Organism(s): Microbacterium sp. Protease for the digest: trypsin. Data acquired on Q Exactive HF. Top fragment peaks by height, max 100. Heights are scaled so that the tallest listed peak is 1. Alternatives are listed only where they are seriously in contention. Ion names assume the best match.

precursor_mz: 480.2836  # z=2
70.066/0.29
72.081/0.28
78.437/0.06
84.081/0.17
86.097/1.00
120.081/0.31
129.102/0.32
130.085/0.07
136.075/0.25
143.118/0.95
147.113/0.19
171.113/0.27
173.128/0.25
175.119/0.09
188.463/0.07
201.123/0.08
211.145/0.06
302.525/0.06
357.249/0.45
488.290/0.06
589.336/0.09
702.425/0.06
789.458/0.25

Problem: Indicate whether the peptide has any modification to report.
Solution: Nope.

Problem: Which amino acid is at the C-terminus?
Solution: The residue is lysine (K).

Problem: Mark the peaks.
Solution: y1 at 147.11 | y3 at 357.25 | y4 at 488.29 | y5 at 589.34 | y6 at 702.43 | y7 at 789.46 | b2 at 171.11 | y1-H2O at 129.10 | y1-NH3 at 130.09 | a2 at 143.12 | internal-LS-CO at 173.13 | internal-LS at 201.12 | internal-PL at 211.15 | immonium P at 70.07 | immonium K-NH3 at 84.08 | immonium L/I at 86.10

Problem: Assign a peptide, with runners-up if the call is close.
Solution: GLSLTMPLK
How sure: confident

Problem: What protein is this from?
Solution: Shikimate dehydrogenase (DC432_11645, A0A2T7WCE0, Microbacterium testaceum), residues 60 to 68; number of other genes with the same peptide: 7.

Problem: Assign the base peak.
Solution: The peak at m/z 86.097 comes from immonium L/I, that is, the immonium ion of leucine or isoleucine.

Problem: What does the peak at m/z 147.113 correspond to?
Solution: m/z 147.113 is labelled y1, which refers to the last residue (K), charge 1+.